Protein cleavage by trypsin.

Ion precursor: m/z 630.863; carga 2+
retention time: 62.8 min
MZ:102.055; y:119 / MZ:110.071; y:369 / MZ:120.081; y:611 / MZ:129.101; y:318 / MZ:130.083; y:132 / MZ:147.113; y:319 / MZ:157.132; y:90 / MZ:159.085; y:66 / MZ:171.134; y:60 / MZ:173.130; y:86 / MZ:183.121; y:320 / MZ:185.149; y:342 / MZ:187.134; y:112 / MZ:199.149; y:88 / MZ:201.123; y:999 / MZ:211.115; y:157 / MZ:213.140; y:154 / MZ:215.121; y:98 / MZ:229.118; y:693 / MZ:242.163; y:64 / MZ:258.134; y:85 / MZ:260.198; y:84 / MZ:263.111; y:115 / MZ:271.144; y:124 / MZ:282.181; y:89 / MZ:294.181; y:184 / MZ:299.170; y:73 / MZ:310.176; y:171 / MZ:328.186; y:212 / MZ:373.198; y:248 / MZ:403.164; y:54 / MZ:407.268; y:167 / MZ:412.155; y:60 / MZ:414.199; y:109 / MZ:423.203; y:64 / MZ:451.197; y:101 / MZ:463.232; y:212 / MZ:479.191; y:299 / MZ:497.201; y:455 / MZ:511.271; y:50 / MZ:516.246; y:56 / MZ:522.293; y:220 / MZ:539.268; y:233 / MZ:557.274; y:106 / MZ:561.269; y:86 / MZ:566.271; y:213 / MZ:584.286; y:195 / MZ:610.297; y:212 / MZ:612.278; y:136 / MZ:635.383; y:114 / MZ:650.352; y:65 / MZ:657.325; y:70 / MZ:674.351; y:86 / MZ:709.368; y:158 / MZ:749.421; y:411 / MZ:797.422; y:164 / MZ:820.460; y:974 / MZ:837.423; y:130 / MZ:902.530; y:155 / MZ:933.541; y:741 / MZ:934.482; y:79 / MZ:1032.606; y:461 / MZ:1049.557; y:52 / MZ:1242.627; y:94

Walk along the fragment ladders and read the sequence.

From precursor m/z 630.863 and charge 2+, the neutral mass comes to 1259.711 Da.

From a start of water plus a proton (19.018), the y ions read from the C-terminal end:
y1 147.113: +128.095 = K
y2 260.198: +113.085 = L/I
y3 407.268: +147.070 = F
y4 522.293: +115.025 = D
y5 635.383: +113.090 = L/I
y6 749.421: +114.038 = N
y7 820.460: +71.039 = A
y8 933.541: +113.081 = L/I
y9 1032.606: +99.065 = V
Intact peptide (MH+) less the final y ion: 228.11 = maybe D + L/I, or E + V, or M + P; order not shown

b series | from N-terminus | start H+ (1.007):
b2 229.118: +228.111 = maybe D + L/I, or E + V, or M + P; order not shown
b3 328.186: +99.068 = V

Partial sequence: <228.111>VLANLDFLK. Leu and Ile weigh the same, so both are written L.

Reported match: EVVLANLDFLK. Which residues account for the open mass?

- EV: calculated 228.111, observed 228.111
Whole peptide: calculated 1259.713 Da, measured 1259.711.

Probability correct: 0.99
Peak identities: 102.055 is a1, 120.081 is immonium F, 129.101 is y1-H2O, 147.113 is y1, 201.123 is a2, 229.118 is b2, 260.198 is y2, 299.170 is internal-LAN, 310.176 is b3-H2O, 328.186 is b3, 407.268 is y3, 414.199 is internal-ANLD, 522.293 is y4, 635.383 is y5, 749.421 is y6, 820.460 is y7, 933.541 is y8, 1032.606 is y9